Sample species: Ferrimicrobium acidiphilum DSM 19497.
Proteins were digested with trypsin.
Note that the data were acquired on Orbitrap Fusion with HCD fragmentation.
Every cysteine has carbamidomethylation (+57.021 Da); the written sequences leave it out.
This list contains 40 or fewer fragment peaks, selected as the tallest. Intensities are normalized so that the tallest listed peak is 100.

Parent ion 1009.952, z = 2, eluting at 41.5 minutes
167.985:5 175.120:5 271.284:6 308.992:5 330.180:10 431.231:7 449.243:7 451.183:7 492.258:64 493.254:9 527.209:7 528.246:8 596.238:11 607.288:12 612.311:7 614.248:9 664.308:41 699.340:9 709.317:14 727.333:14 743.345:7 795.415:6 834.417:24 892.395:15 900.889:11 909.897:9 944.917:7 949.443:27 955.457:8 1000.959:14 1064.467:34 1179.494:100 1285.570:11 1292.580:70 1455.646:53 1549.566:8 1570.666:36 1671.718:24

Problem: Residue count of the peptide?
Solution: Number of residues: 18.

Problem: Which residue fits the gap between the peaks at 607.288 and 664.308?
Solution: It works out to 57.020, which fits glycine (G) (residue mass 57.021).

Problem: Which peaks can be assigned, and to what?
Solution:
y1 +R: 175.120
y4 +GPY: 492.258
y5 +N(deam): 607.288
y6 +G: 664.308
y8 +GL: 834.417
y9 +D: 949.443
y10 +D: 1064.467
y11 +D: 1179.494
y12 +L: 1292.580
y13 +Y: 1455.646
y14 +D: 1570.666
y15 +T: 1671.718
y16++ +F: 909.897
b4: 449.243
b6 +DY: 727.333
b8 +LD: 955.457
y16-H2O++: 900.889
b3-H2O: 330.180
b4-H2O: 431.231
b6-H2O: 709.317
a6: 699.340
precursor-H2O++: 1000.959
internal SFTD: 451.183

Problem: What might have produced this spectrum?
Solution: ISFTDYLDDDGLGN(deam)GPYR
Est. probability: 0.99
Lower-ranked matches: none close

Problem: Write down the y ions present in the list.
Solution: y1, y4, y5, y6, y8, y9, y10, y11, y12, y13, y14, y15 and y16.

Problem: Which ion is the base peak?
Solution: m/z: 1179.494 | Ion: y11 | Description: the last 11 residues (DDDGLGNGPYR), charge 1+